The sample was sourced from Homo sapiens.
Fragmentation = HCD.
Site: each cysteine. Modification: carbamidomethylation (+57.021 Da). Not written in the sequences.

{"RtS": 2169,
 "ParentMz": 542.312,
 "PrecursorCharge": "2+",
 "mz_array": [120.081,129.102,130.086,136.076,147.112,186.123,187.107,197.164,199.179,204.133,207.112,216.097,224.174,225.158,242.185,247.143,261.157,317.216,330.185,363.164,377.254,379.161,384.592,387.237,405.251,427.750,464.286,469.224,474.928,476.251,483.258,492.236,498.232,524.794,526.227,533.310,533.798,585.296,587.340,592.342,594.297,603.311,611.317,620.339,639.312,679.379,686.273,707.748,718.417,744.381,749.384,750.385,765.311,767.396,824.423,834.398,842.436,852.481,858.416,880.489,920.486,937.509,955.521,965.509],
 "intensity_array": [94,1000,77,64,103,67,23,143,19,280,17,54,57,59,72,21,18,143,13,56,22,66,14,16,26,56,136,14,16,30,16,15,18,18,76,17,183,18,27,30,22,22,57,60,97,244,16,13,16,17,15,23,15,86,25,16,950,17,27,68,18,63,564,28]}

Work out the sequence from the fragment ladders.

The precursor's neutral mass is 1082.609 Da, given m/z 542.312 and charge 2+.

We read the y series from the C-terminus, starting from water plus a proton (19.018):
y1 147.112: +128.094 = K
y2 204.133: +57.021 = G
y3 317.216: +113.083 = L/I
y4 464.286: +147.070 = F
y5 592.342: +128.056 = Q
y6 679.379: +87.037 = S
y7 842.436: +163.057 = Y
y8 955.521: +113.085 = L/I
The gap from the last y ion to the whole peptide (MH+) is 128.10, which corresponds to K

b ions in order from the N-terminus, measured from a proton (1.007):
b2 242.185: +241.178 = a gap that may be K + L/I (this step gives no order)
b3 405.251: +163.066 = Y
b5 620.339: +215.088 = a gap that may be N + T, or Q + S (this step gives no order)
b7 880.489: +260.150 = a gap that may be F + L/I (this step gives no order)
b8 937.509: +57.020 = G
Subtract the last b ion from the whole peptide (MH+, less water): 128.10 = K

KLYSQFLGK is the matched peptide, and its calculated mass is 1082.612 Da. Caveat: nothing in these steps tells L from I.

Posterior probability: 99%
Peak assignments:
y1-H2O: 129.102
y7: 842.436
y8: 955.521
y2: 204.133
y6: 679.379
p-NH3^2: 533.798
y3: 317.216
y4: 464.286
y1: 147.112
Imm-F: 120.081
y1-NH3: 130.086
int YSQF: 526.227
b2: 242.185
b7: 880.489
y2-H2O: 186.123
int YSQ: 379.161
Imm-Y: 136.076
b8: 937.509
b5: 620.339
b2-NH3: 225.158
b2-H2O: 224.174
int SQF: 363.164
int SQ: 216.097
int SQFL: 476.251
y5: 592.342
b3: 405.251
y7-H2O: 824.423
y2-NH3: 187.107
b6-NH3: 750.385
b5-NH3: 603.311
a3: 377.254
b8-NH3: 920.486
int FL: 261.157
p-H2O^2: 533.310
b3-H2O: 387.237